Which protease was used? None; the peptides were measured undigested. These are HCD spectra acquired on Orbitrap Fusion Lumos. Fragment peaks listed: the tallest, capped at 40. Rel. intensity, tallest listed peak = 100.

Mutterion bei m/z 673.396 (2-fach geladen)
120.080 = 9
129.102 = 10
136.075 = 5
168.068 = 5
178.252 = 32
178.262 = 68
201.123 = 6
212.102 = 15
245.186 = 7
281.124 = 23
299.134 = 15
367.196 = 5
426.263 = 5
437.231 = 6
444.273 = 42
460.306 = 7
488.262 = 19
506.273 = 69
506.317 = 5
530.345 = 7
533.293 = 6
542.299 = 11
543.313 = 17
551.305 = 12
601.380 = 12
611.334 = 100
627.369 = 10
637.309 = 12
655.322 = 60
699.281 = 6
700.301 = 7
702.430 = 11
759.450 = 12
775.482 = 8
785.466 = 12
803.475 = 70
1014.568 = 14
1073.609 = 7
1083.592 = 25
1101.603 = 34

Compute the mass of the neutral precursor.
Take the m/z, subtract 1.00728, multiply what remains by 2, and you get 1344.777 Da.

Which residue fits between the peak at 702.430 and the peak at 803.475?
The two peaks differ by 101.045; this matches threonine (T), residue mass 101.048.

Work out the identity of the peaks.
245.19 (y2 +LL); 543.31 (y5 +PNS); 530.35 (b4); 601.38 (b5 +A); 702.43 (b6 +T); 803.48 (b7 +T); 1014.57 (b9 +PN); 1101.60 (b10 +S); 551.31 (b10++); 785.47 (b7-H2O); 1083.59 (b10-H2O); 542.30 (b10-H2O++); 775.48 (a7); 1073.61 (a10); 281.12 (int(PNS-H2O)); 299.13 (int(PNS)); 120.08 (immonium F)

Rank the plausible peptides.
LRFLATTPNSLL - 99%